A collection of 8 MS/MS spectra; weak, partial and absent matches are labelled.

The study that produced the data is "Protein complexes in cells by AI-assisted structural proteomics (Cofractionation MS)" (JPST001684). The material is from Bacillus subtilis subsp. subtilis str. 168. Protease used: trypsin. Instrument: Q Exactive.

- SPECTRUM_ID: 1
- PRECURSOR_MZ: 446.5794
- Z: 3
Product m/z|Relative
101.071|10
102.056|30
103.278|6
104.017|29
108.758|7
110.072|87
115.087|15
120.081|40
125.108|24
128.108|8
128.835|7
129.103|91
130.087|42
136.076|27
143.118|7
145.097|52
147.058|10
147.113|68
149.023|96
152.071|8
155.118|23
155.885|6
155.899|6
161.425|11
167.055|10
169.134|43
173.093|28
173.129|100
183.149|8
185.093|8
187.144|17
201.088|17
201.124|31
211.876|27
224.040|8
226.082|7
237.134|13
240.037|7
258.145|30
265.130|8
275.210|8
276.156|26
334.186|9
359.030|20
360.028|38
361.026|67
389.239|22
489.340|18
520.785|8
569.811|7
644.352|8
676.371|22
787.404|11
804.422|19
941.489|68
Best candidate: LSPVHQC[+71.0371]LLEK
Certainty: good
Fragment assignments: 173.129 [a2], 129.103 [y1-H2O], 110.072 [H immonium], 147.113 [y1], 941.489 [y7], 130.087 [y1-NH3], 201.124 [b2], 102.056 [E immonium], 258.145 [y2-H2O], 276.156 [y2], 389.239 [y3], 676.371 [y5], 787.404 [y6-NH3], 101.071 [Q immonium], 334.186 [int PVH], 520.785 [y8(2+)], 644.352 [b6-H2O]

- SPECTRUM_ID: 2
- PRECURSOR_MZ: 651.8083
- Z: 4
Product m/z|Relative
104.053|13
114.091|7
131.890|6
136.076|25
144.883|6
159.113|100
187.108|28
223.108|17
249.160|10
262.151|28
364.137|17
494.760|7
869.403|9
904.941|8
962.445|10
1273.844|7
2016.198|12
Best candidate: SVMSYIDAINLAM(ox)KEEMERDSR
Certainty: speculative
Not ruled out: SVMSYIDAINLAMKEEM(ox)ERDSR (speculative)
These differ only in where the modification sits.
Fragment assignments (top candidate): 159.113 [a2], 187.108 [b2], 262.151 [y2], 136.076 [Y immonium], 104.053 [M immonium], 962.445 [y16(2+)], 869.403 [y14(2+)], 904.941 [y15(2+)]

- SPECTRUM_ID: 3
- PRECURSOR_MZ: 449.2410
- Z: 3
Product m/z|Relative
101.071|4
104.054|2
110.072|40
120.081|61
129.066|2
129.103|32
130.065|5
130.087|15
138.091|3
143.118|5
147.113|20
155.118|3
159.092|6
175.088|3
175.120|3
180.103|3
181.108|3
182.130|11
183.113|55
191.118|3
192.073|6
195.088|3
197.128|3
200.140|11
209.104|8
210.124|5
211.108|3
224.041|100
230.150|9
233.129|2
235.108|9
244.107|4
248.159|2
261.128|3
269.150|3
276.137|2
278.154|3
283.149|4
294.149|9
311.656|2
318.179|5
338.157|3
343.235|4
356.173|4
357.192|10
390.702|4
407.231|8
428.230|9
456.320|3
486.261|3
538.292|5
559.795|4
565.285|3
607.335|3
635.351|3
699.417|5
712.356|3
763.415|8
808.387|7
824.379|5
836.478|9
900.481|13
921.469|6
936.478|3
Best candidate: QVFAHGWLLM(ox)K
Certainty: firm
Fragment assignments: 120.081 [F immonium], 110.072 [H immonium], 129.103 [y1-H2O], 147.113 [y1], 130.087 [y1-NH3], 900.481 [y7], 200.140 [a2], 357.192 [b3-H2O], 230.150 [y2-CH4SO], 428.230 [b4-H2O], 294.149 [y2], 836.478 [y7-CH4SO], 209.104 [int AH], 763.415 [y6], 407.231 [y3], 808.387 [b7-H2O], 921.469 [b8-H2O], 159.092 [W immonium], 318.179 [int VFA], 210.124 [b2-H2O], 699.417 [y6-CH4SO], 283.149 [b5-H2O(2+)], 101.071 [a1], 559.795 [y9(2+)], 244.107 [int GW], 356.173 [int FAH], 343.235 [y3-CH4SO], 181.108 [int AH-CO], 261.128 [int LM(ox)], 456.320 [y4-CH4SO], 486.261 [y8(2+)], 211.108 [b2-NH3], 565.285 [b5-H2O], 195.088 [int HG], 104.054 [M immonium], 311.656 [b6-H2O(2+)], 276.137 [y2-H2O]

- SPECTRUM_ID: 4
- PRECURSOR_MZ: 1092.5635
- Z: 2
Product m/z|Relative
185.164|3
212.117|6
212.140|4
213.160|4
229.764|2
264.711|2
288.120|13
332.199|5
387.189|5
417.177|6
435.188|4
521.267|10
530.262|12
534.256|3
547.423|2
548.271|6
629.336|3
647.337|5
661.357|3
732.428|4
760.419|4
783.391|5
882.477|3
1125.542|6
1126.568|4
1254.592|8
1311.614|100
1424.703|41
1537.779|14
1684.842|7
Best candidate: IVSEAFLIGENEVYVTGTSR
Certainty: firm
Fragment assignments: 1311.614 [y12], 1424.703 [y13], 1537.779 [y14], 288.120 [int SEA], 521.267 [y5], 1254.592 [y11], 1684.842 [y15], 1125.542 [y10], 387.189 [int VSEA], 783.391 [y7], 647.337 [b6], 435.188 [int SEAF], 213.160 [b2], 760.419 [b7], 732.428 [a7], 185.164 [a2], 629.336 [b6-H2O], 882.477 [y8]

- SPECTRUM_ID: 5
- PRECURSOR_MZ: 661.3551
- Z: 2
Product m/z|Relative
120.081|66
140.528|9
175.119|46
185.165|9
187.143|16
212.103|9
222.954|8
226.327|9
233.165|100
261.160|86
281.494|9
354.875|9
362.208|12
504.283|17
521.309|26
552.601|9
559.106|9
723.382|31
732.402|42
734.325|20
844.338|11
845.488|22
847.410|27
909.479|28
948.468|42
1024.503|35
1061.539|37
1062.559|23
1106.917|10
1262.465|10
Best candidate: IFLTLDDLTDR
Certainty: firm
Fragment assignments: 233.165 [a2], 261.160 [b2], 120.081 [F immonium], 175.119 [y1], 948.468 [y8], 1061.539 [y9], 847.410 [y7], 734.325 [y6], 504.283 [y4], 362.208 [int FLT]

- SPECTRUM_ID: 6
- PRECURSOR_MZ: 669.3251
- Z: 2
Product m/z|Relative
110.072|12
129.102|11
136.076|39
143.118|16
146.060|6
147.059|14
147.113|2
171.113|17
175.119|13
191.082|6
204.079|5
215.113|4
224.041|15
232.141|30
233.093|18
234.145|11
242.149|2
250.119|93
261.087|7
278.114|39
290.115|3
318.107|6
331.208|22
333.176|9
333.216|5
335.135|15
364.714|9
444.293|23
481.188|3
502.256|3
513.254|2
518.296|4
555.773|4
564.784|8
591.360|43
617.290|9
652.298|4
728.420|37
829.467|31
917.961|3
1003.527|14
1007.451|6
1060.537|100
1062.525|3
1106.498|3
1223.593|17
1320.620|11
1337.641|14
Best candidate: NYGC[+71.0371]THFIVGR
Certainty: good
Fragment assignments: 1060.537 [y9], 250.119 [a2], 591.360 [y5], 136.076 [Y immonium], 278.114 [b2], 728.420 [y6], 829.467 [y7], 232.141 [y2], 444.293 [y4], 331.208 [y3], 1223.593 [y10], 335.135 [b3], 1337.641 [precursor], 175.119 [y1], 110.072 [H immonium], 364.714 [y6(2+)], 261.087 [b2-NH3], 318.107 [b3-NH3], 215.113 [y2-NH3], 1106.498 [b9], 502.256 [y8(2+)]

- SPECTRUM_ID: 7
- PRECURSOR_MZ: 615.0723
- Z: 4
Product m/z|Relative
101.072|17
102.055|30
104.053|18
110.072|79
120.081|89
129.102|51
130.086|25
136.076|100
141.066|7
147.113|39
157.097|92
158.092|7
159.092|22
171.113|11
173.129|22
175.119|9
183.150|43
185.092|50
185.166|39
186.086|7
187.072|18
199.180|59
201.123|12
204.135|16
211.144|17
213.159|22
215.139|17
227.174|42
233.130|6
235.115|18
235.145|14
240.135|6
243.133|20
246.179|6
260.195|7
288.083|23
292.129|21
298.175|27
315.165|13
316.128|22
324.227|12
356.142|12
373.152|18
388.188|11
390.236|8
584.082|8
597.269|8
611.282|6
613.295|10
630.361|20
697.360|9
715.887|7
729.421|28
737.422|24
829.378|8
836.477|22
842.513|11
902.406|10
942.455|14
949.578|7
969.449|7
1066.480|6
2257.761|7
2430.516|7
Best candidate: SPILVYGHMEPHM(ox)IVSFLGSVK
Certainty: tentative
Not ruled out: SPILVYGHM(ox)EPHMIVSFLGSVK (tentative)
These differ only in where the modification sits.
Fragment assignments (top candidate): 136.076 [Y immonium], 157.097 [a2], 120.081 [F immonium], 110.072 [H immonium], 199.180 [int IL-CO], 129.102 [y1-H2O], 185.092 [b2], 183.150 [int PI-CO], 227.174 [int IL], 185.166 [int LV-CO], 147.113 [y1], 102.055 [E immonium], 298.175 [b3], 130.086 [y1-NH3], 737.422 [y7], 213.159 [int LV], 836.477 [y8], 104.053 [M immonium], 211.144 [int PI], 324.227 [int PIL], 171.113 [int LG], 390.236 [y4], 949.578 [y9], 246.179 [y2]

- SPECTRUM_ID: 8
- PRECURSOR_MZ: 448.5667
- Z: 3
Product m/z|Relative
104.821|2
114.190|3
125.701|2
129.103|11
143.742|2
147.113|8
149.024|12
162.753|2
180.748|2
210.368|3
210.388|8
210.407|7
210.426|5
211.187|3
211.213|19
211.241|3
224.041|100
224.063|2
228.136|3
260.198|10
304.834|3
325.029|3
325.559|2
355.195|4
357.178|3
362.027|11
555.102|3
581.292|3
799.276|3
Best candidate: KPEPEM(ox)LQDLK
Certainty: good
Fragment assignments: 129.103 [y1-H2O], 260.198 [y2], 147.113 [y1], 355.195 [b3], 581.292 [b5]